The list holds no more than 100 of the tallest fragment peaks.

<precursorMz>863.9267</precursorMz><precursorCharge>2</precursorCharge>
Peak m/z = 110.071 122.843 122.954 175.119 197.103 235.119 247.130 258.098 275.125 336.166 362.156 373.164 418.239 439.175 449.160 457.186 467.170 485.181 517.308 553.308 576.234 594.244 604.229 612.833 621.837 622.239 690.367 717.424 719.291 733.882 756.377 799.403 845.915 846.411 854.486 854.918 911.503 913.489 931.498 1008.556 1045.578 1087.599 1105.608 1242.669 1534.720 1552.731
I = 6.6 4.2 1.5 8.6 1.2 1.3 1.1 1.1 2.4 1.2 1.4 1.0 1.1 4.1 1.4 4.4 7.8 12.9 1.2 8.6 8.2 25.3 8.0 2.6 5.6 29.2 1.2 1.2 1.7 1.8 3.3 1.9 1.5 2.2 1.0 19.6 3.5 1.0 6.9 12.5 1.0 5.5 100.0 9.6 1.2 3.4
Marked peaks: 175.119 y1 +R | 418.239 y3 +KD | 517.308 y4 +V | 717.424 y6 +TV | 854.486 y7 +H | 911.503 y8 +G | 1008.556 y9 +P | 1105.608 y10 +P | 553.308 y10++ | 1242.669 y11 +H | 621.837 y11++ | 690.367 y12++ +H | 733.882 y13++ +S | 799.403 y14++ +M | 485.181 b4 | 622.239 b5 +H | 719.291 b6 +P | 1552.731 b14 | 1087.599 y10-H2O | 612.833 y11-H2O++ | 467.170 b4-H2O | 604.229 b5-H2O | 1534.720 b14-H2O | 457.186 a4 | 594.244 a5 | 854.918 prec-H2O++ | 235.119 int. HP | 247.130 int. HH-CO | 275.125 int. HH | 362.156 int. SHH | 110.071 Imm-H
Candidate sequences:
  EMSHHPPGHTVVKDR [secure]
Chemical formula: C73H115N25O22S
Calculated mass: 1725.8369 Da
Precursor error: +1.1 ppm
Share of listed intensity explained: 88%
Species: Homo sapiens
Precursor neutral mass: 1725.839 Da

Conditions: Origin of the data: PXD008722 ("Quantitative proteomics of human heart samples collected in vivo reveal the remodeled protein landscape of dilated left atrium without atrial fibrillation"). Material from Homo sapiens was analysed. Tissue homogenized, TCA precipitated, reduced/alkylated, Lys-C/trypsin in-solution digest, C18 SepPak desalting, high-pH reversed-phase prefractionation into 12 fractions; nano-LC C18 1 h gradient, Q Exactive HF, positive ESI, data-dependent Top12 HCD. The digestion used trypsin. The experiment used HCD for fragmentation.